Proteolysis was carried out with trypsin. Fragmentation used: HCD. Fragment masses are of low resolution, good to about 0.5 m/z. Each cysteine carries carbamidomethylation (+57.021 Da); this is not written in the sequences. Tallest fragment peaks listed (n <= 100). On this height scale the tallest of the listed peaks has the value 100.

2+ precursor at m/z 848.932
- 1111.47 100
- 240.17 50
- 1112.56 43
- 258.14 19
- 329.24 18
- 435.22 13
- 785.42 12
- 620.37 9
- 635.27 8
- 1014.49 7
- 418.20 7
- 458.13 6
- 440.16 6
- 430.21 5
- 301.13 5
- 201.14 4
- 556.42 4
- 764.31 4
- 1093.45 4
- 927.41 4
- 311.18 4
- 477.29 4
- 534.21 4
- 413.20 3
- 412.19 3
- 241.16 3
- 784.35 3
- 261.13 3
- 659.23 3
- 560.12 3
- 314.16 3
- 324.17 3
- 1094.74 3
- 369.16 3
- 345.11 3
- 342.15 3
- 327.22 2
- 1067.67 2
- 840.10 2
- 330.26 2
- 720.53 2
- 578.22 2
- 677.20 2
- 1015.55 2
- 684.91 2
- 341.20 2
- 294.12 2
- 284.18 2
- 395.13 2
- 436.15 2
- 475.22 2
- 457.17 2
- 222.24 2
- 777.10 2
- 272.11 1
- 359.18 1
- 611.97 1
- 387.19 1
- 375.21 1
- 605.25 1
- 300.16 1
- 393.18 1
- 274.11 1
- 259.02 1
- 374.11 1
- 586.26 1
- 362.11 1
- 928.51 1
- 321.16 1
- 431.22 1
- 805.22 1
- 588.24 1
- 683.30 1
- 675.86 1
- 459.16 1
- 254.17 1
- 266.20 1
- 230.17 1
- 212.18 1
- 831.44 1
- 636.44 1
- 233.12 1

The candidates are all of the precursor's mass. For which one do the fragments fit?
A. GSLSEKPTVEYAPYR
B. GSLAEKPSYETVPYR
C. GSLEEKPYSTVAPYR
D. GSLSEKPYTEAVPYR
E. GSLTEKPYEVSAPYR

B, that is, GSLAEKPSYETVPYR.

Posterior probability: 99%
Fragment annotation: 240.17 b3-H2O, 258.14 b3, 301.13 a4, 311.18 b4-H2O, 329.24 b4, 418.20 y3-NH3, 430.21 a5, 435.22 y3, 436.15 y3 13C, 440.16 b5-H2O, 458.13 b5, 459.16 b5 13C, 534.21 y4, 556.42 y9++, 620.37 y10++, 635.27 y5, 636.44 y5 13C, 684.91 y11++, 764.31 y6, 927.41 y7, 928.51 y7 13C, 1014.49 y8, 1015.55 y8 13C, 1093.45 y9-H2O, 1111.47 y9, 1112.56 y9 13C